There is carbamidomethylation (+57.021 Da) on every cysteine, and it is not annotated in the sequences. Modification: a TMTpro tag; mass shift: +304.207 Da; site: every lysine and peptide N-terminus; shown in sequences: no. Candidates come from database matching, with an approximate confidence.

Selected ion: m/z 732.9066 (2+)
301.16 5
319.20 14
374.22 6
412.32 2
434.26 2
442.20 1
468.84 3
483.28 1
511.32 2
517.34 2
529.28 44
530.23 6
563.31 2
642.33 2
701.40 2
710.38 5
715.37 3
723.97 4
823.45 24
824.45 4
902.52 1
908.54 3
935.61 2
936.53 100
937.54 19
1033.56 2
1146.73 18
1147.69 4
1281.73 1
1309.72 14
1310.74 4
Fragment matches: 936.53 -> b5, 529.28 -> y4, 823.45 -> b4, 937.54 -> b5 13C, 1146.73 -> b7, 1309.72 -> b8, 319.20 -> y2, 530.23 -> y4 13C, 710.38 -> b3, 301.16 -> y2-H2O, 723.97 -> precursor-H2O++, 824.45 -> b4 13C, 1310.74 -> b8 13C, 1147.69 -> b7 13C, 908.54 -> a5, 511.32 -> y4-H2O, 563.31 -> b2, 642.33 -> y5, 434.26 -> b1, 1033.56 -> b6, 902.52 -> y7
Peptide matches:
- EEFLIPIYH | 0.99
Mods: only the fixed ones; Molecular formula: C65[13C]7H106N12[15N]2O18; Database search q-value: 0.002; Organism: Homo sapiens

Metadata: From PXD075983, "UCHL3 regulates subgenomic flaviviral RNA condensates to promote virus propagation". The sample material stems from Homo sapiens. Protein digestion was performed with trypsin. Fragmentation: CID; instrument: Q Exactive HF. Fragment masses are of low resolution, good to about 0.5 m/z.